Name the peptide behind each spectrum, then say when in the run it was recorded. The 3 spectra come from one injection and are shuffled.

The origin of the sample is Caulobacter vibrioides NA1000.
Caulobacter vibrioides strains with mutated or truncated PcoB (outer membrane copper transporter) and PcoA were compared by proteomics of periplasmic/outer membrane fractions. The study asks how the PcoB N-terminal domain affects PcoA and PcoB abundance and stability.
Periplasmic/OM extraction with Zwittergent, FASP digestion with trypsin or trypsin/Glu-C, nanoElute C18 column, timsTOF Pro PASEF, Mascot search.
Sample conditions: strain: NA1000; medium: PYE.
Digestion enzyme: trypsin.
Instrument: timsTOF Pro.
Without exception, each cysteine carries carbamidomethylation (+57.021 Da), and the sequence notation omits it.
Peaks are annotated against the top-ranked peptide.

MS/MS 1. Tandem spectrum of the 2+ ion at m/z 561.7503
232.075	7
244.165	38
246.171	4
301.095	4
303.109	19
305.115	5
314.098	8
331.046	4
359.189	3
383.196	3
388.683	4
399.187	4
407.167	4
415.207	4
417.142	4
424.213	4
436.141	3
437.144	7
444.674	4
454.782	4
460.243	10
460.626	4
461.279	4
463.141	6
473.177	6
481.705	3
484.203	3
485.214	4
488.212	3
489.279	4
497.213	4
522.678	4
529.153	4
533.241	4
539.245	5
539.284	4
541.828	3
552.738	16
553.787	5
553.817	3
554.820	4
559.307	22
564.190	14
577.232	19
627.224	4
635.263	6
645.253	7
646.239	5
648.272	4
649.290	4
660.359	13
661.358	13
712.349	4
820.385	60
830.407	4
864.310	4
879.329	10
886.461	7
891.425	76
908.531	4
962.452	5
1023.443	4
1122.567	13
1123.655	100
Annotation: [(891.425, "y8"), (820.385, "y7"), (244.165, "y2"), (559.307, "y5"), (303.109, "b3"), (552.738, "precursor-H2O^2+"), (564.190, "b5"), (660.359, "y6"), (460.243, "y4"), (879.329, "b8"), (232.075, "b2"), (645.253, "b6-H2O"), (463.141, "b4"), (962.452, "y9"), (359.189, "y3")]
Match: CAACTVTDPK, 99%
tR = 12.3 min

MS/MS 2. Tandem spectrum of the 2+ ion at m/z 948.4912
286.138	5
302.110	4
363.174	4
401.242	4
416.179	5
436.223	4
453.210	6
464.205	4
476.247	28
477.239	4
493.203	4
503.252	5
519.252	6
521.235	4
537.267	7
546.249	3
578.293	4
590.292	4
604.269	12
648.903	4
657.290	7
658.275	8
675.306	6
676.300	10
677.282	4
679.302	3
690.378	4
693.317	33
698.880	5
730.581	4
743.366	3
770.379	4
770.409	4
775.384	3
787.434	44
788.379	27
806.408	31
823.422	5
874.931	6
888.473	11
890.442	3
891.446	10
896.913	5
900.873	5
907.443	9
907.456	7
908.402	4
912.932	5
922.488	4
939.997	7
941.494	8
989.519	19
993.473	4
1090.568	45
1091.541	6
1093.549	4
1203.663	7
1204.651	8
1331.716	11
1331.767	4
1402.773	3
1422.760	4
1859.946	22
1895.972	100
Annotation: [(1895.972, "precursor"), (1090.568, "y10"), (787.434, "y7"), (693.317, "b7"), (806.408, "b8"), (476.247, "y4"), (788.379, "b8-H2O"), (989.519, "y9"), (604.269, "b6-H2O"), (1331.716, "y13"), (888.473, "y8"), (676.300, "b7-NH3"), (1203.663, "y11"), (907.456, "b9"), (537.267, "y10-NH3^2+"), (1091.541, "b11-H2O"), (675.306, "b7-H2O"), (363.174, "b3"), (690.378, "y6"), (770.409, "y7-NH3"), (890.442, "b9-NH3")]
Match: FNTTTGAITTTPTISDVR, 99%
tR = 35.1 min

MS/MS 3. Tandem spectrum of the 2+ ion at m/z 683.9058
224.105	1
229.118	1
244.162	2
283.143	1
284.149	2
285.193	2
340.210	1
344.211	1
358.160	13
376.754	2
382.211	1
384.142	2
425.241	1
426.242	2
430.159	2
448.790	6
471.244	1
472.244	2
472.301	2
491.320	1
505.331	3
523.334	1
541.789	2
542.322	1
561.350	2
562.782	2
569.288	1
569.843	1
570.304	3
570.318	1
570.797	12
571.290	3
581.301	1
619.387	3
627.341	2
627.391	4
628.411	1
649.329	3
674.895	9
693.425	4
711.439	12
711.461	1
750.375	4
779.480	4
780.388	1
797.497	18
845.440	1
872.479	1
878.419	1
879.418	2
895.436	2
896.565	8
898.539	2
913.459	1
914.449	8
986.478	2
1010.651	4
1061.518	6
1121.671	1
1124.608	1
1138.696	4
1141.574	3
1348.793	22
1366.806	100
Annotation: [(1366.806, "precursor"), (797.497, "y7"), (358.160, "b3"), (674.895, "precursor-H2O^2+"), (896.565, "y8"), (448.790, "y8^2+"), (627.391, "y5"), (1138.696, "y10"), (619.387, "y11^2+"), (505.331, "y9^2+"), (627.341, "b6"), (471.244, "b4"), (570.318, "b5"), (542.322, "a5"), (569.843, "y10^2+"), (1121.671, "y10-NH3"), (229.118, "b2")]
Match: EVEIVGIRPVQK, 99%
tR = 33.4 min